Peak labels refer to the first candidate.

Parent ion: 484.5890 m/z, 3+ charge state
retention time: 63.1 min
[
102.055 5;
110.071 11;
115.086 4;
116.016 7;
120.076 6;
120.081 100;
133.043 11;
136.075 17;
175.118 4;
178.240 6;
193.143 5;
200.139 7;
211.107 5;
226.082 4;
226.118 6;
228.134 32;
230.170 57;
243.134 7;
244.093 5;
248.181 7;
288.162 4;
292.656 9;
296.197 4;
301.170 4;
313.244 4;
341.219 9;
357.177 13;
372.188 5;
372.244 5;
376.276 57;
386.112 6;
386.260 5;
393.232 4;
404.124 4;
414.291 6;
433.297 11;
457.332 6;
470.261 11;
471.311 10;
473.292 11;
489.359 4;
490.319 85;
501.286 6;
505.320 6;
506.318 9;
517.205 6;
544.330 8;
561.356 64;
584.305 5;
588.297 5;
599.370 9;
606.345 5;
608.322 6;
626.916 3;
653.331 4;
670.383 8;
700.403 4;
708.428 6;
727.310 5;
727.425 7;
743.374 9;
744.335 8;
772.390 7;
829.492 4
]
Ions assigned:
| m/z | ion |
|---|---|
| 376.276 | y1 |
| 490.319 | y2 |
| 561.356 | y3 |
| 708.428 | y4 |
| 228.134 | b2 |
| 341.219 | b3 |
| 470.261 | b4 |
| 584.305 | b5 |
| 744.335 | b6 |
| 473.292 | y2-NH3 |
| 544.330 | y3-NH3 |
| 211.107 | b2-NH3 |
| 727.310 | b6-NH3 |
| 200.139 | a2 |
| 226.082 | int. EN-H2O |
| 243.134 | int. IE |
| 244.093 | int. EN |
| 357.177 | int. NIE |
| 386.112 | int. ENC[Carbamidomethyl]-H2O |
| 404.124 | int. ENC[Carbamidomethyl] |
| 517.205 | int. IENC[Carbamidomethyl] |
| 102.055 | imm E |
| 120.081 | imm F |
| 133.043 | imm C(cam) |
| 230.170 | intact tag |
Possible peptides:
* INIENC[Carbamidomethyl]FANK[TMT6plex], secure, 99%
Modified residues: carbamidomethylation on C6 and a TMT 6/10/11-plex tag on K10 | Monoisotopic mass: 1450.7441 Da | Mass error: +0.7 ppm | Bond coverage: 8 of 9 | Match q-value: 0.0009 | Protein match: Pregnancy zone protein-like (PZP, A0ABI7YCX2)

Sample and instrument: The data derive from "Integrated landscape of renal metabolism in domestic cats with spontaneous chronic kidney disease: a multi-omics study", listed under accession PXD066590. Species of origin: Felis catus. Sample conditions: material: kidney medulla. Proteolysis was carried out with trypsin. Instrument for these spectra: Orbitrap Fusion Lumos.